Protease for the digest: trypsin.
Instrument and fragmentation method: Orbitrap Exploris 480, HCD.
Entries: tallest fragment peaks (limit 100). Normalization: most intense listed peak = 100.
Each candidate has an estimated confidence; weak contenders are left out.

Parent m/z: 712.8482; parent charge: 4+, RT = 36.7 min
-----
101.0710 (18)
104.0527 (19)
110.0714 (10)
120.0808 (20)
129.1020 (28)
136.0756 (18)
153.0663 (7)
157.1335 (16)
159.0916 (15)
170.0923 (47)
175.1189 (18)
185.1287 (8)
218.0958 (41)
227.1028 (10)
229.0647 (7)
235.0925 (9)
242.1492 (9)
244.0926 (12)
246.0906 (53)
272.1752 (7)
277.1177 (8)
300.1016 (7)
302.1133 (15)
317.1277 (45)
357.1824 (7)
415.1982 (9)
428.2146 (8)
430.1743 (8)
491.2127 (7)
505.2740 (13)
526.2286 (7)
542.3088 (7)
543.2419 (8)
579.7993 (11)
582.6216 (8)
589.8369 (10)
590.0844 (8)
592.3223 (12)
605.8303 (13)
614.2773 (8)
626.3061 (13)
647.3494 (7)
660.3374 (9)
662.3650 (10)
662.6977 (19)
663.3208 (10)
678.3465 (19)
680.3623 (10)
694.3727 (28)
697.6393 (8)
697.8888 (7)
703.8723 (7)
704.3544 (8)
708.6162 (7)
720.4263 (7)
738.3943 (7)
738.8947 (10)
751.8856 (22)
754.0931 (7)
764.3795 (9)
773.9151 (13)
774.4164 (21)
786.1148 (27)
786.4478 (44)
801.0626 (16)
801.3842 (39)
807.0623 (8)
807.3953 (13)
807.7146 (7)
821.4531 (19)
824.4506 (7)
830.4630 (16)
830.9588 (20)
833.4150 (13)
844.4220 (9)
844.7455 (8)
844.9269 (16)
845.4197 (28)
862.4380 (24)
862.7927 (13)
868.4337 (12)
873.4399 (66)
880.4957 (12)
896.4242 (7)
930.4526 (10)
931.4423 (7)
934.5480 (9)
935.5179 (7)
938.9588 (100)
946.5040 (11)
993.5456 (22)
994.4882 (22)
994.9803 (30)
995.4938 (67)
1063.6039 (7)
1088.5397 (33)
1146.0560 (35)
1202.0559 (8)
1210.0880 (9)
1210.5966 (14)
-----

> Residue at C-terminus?
Arginine (R)

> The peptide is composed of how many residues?
23 residues long.

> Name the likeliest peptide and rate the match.
NMALQDWIMGWDTKPDRLHHPMR (confidence 0.99)

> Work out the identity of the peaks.
immonium Q	101.0710
immonium M	104.0527
immonium H	110.0714
int(AL-CO)	157.1335
immonium W	159.0916
y1	175.1189
int(AL)	185.1287
a2	218.0958
b2-NH3	229.0647
int(LQ)	242.1492
int(QD)	244.0926
b2	246.0906
b3-NH3	300.1016
int(DW)	302.1133
b3	317.1277
int(DWI)	415.1982
int(ALQD)	428.2146
int(QDW)	430.1743
y9++	579.7993
y14+++	582.6216
y15+++	626.3061
y11++	694.3727
y12++	751.8856
y18+++	764.3795
y19+++	807.0623
y19+++ M+1	807.3953
y20+++	844.7455
y13++	844.9269
y21+++	868.4337
y14++	873.4399
y15-NH3++	930.4526
y15++	938.9588
y7	946.5040
y16++	995.4938
y17++	1088.5397
y18++	1146.0560
y19++	1210.0880
y19++ M+1	1210.5966

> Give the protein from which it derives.
Peptidase M60 domain-containing protein (Amuc_1514, B2ULE8), residues 430 to 452.

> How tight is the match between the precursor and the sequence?
Calculated m/z 712.8453 implies an error of +4.1 ppm.

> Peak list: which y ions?
y1, y7, y9, y11, y12, y13, y14, y15, y16, y17, y18, y19, y20 and y21.

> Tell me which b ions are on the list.
b2 and b3.